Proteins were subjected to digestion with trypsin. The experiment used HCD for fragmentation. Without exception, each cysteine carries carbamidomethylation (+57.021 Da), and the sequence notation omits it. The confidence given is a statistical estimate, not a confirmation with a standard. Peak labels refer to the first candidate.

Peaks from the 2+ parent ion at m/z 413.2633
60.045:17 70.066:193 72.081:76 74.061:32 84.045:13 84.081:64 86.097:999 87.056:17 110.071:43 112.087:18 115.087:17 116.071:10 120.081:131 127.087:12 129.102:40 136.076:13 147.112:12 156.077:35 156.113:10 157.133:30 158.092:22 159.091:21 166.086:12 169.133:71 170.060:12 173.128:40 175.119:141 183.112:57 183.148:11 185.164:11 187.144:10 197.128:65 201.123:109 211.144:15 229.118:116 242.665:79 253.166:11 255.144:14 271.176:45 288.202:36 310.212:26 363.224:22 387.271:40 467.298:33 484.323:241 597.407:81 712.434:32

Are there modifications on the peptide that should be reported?
No reportable modification.

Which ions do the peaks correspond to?
175.119 [y1], 288.202 [y2], 387.271 [y3], 484.323 [y4], 242.665 [y4++], 597.407 [y5], 712.434 [y6], 229.118 [b2], 158.092 [y1-NH3], 271.176 [y2-NH3], 467.298 [y4-NH3], 201.123 [a2], 169.133 [internal-PV-CO], 183.148 [internal-LP-CO], 197.128 [internal-PV], 211.144 [internal-LP], 310.212 [internal-LPV], 70.066 [imm P], 72.081 [imm V], 86.097 [imm L/I], 112.087 [imm R-NH3]

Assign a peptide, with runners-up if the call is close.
{"LDLPVLR": "99%"}